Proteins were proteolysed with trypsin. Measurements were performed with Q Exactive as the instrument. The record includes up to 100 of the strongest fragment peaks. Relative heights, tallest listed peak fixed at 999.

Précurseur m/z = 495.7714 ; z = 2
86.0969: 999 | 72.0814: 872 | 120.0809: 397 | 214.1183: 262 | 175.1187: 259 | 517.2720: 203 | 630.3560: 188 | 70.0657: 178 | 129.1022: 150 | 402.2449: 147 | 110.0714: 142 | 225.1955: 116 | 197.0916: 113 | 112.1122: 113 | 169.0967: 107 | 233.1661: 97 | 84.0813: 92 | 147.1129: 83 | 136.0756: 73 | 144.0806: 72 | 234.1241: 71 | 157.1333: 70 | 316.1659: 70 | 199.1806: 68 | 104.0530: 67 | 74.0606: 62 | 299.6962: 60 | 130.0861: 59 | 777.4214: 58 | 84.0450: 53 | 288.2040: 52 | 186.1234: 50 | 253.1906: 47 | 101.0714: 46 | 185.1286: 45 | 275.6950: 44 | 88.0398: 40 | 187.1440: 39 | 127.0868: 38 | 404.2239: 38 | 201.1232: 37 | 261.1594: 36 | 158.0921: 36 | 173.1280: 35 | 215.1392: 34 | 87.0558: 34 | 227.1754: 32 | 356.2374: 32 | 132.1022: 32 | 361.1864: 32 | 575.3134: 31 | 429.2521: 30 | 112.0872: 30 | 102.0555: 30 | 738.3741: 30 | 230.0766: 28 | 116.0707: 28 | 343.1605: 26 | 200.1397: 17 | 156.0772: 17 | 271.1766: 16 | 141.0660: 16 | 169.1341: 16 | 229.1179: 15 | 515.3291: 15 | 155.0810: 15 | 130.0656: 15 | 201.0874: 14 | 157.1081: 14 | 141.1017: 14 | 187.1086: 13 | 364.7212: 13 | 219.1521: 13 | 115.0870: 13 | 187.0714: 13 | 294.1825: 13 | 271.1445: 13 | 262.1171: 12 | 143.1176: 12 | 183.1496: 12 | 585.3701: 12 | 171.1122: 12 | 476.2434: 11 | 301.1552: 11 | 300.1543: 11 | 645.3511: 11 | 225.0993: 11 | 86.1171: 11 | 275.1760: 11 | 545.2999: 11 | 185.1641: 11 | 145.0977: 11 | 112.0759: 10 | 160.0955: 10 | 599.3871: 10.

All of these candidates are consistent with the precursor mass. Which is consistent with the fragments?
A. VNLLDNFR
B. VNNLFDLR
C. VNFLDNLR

Answer: C

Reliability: near certain, 99%
Ion assignments: 175.1187: y1, 288.2040: y2, 402.2449: y3, 517.2720: y4, 630.3560: y5, 777.4214: y6, 214.1183: b2, 361.1864: b3, 157.1081: y1-H2O, 158.0921: y1-NH3, 271.1766: y2-NH3, 197.0916: b2-NH3, 186.1234: a2, 201.1232: internal LD-CO, 229.1179: internal LD, 230.0766: internal DN, 233.1661: internal FL-CO, 234.1241: internal NF-CO, 261.1594: internal FL, 262.1171: internal NF, 343.1605: internal LDN, 72.0814: Imm-V, 86.0969: Imm-L/I, 87.0558: Imm-N, 88.0398: Imm-D, 112.0872: Imm-R-NH3, 120.0809: Imm-F